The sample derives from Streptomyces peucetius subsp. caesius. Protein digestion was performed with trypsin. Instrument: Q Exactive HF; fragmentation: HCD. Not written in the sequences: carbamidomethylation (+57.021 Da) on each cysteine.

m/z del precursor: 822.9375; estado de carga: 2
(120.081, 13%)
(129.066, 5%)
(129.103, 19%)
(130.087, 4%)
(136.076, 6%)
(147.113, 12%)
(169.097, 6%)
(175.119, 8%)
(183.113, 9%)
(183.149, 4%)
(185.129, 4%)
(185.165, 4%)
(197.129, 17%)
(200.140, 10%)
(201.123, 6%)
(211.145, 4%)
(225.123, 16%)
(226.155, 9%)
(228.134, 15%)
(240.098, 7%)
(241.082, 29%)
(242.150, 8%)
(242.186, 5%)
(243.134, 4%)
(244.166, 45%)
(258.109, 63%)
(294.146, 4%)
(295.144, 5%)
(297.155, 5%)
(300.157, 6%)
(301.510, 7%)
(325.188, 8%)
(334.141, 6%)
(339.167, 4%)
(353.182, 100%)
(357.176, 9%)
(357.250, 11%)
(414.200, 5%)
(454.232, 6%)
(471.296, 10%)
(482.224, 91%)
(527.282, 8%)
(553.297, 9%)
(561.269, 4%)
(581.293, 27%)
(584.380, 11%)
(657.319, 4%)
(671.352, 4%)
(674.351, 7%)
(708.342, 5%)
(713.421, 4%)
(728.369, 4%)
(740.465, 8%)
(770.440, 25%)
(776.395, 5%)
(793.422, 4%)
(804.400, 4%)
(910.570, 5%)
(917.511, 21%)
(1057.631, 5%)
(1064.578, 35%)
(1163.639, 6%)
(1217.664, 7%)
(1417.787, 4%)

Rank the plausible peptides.
[Gln->pyro-Glu]-QLQEVFFGELNLPK
Assignment confidence: 0.99
Other possibilities: none

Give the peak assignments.
b3+ (353.182) | b4+ (482.224) | QE internal (258.109) | y2+ (244.166) | y9+ (1064.578) | b5+ (581.293) | y7+ (770.440) | y8+ (917.511) | y1-H2O+ (129.103) | a2+ (197.129) | b2+ (225.123) | F immonium (120.081) | y1+ (147.113) | y3+ (357.250) | y5+ (584.380) | y4+ (471.296) | y2-H2O+ (226.155) | a5+ (553.297) | QEV internal (357.176) | LQ internal (242.150) | a3+ (325.188) | QE-H2O internal (240.098) | GEL internal (300.157) | FGE internal (334.141) | y10+ (1163.639) | a4+ (454.232) | GELN internal (414.200) | FF internal (295.144) | b6+ (728.369) | QEV-H2O internal (339.167) | LP-CO internal (183.149) | LP internal (211.145) | y6+ (713.421) | y1-NH3+ (130.087) | EL internal (243.134)
Probable second peptide in the scan: NLSLCFGLPLLLER (2+), giving y1+ (175.119) | b2+ (228.134) | y6+ (740.465) | y8+ (910.570) | y10+ (1217.664) | y12+ (1417.787)